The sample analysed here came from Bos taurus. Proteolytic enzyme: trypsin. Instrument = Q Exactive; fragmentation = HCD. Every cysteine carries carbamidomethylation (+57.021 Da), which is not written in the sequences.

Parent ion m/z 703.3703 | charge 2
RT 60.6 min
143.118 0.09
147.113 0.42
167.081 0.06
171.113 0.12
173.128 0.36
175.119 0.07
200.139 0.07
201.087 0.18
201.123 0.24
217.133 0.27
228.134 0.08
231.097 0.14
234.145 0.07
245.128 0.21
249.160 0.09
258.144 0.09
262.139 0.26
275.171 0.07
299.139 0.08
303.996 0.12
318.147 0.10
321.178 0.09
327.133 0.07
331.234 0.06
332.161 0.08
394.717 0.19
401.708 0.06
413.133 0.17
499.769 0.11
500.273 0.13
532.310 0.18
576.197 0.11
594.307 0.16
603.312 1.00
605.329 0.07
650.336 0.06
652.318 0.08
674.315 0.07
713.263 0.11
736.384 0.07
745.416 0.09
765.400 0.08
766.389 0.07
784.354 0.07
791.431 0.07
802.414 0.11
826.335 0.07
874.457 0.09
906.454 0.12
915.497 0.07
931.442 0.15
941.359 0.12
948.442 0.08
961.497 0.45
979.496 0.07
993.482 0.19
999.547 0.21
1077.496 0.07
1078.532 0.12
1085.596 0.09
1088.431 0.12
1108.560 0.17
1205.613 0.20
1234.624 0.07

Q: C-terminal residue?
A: Lysine, written K.

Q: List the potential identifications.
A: SLPFSENVSAVQK
Posterior probability: 99%

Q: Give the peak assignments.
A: 603.312 y11++, 961.497 y9, 147.113 y1, 173.128 a2, 201.123 b2, 1205.613 y11, 532.310 y5, 1108.560 y10, 594.307 y11-H2O++, 874.457 y8, 258.144 y2-NH3, 745.416 y7, 332.161 internal PFS, 275.171 y2, 674.315 internal PFSENV

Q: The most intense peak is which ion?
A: m/z 603.312 is identified as y11++, representing the last 11 residues (PFSENVSAVQK), charge 2+.

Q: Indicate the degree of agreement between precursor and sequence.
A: The calculated m/z equals 703.3697; accordingly, the error equals +0.8 ppm.

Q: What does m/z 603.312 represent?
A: What appears at m/z 603.312 is y11++, namely the last 11 residues (PFSENVSAVQK), charge 2+.